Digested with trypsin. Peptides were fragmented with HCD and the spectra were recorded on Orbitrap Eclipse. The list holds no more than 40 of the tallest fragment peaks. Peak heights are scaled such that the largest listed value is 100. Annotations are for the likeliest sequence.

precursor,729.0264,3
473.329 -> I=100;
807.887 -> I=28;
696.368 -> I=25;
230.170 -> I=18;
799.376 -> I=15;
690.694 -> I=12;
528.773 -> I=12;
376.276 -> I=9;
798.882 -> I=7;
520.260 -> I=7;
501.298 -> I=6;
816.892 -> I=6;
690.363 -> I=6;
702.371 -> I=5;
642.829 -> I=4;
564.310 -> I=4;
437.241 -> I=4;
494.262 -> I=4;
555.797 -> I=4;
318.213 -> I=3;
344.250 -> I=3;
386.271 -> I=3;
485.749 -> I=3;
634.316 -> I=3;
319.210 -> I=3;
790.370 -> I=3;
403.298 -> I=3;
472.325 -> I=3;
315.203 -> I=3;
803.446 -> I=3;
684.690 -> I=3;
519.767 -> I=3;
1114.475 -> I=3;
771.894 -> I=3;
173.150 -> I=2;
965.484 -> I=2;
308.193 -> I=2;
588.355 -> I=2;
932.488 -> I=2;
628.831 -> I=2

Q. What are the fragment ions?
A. 376.276 (y1 +K(+229.16)), 473.329 (y2 +P), 588.355 (y3 +D), 803.446 (y5 +NT), 932.488 (y6 +E), 386.271 (b1 +(+229.16)-R), 501.298 (b2 +D), 437.241 (b5²⁺ +RSE), 494.262 (b6²⁺ +N), 485.749 (b6-NH3²⁺), 528.773 (b7-H3PO4²⁺), 642.829 (b9-H3PO4²⁺), 807.887 (b12-H3PO4²⁺), 696.368 (precursor-H3PO4³⁺), 230.170 (intact tag)

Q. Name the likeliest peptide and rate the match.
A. (+229.16)-RDRSENS(+79.97)VENTDPK(+229.16) (confident)

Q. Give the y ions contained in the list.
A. y1, y2, y3, y5 and y6.

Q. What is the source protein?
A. Nucleosome assembly protein (PF3D7_0919000, Q8I2W3), residues 3 to 16.

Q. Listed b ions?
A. b1, b2, b5 and b6.